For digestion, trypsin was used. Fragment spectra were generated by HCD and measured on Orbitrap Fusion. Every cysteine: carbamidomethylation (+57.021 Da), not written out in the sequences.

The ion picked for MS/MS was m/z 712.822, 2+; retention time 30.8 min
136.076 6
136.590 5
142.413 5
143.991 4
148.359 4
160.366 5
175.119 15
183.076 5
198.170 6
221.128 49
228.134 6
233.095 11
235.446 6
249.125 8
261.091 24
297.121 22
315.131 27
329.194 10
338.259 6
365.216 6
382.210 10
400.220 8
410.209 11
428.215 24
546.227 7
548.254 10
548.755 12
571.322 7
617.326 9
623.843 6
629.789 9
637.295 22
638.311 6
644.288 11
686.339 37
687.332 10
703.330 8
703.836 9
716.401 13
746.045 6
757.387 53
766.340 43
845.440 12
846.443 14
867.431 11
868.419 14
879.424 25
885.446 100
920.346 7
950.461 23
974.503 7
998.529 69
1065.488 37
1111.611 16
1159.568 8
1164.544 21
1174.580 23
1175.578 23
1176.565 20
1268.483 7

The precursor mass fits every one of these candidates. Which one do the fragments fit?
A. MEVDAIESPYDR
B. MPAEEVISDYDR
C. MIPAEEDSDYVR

Final answer: A, MEVDAIESPYDR.

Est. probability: 0.99
Marked peaks: imm Y = 136.076, y1 = 175.119, a2 = 233.095, b2 = 261.091, b5 = 546.227, y5 = 637.295, y6 = 766.340, y7 = 879.424, y8 = 950.461, y9 = 1065.488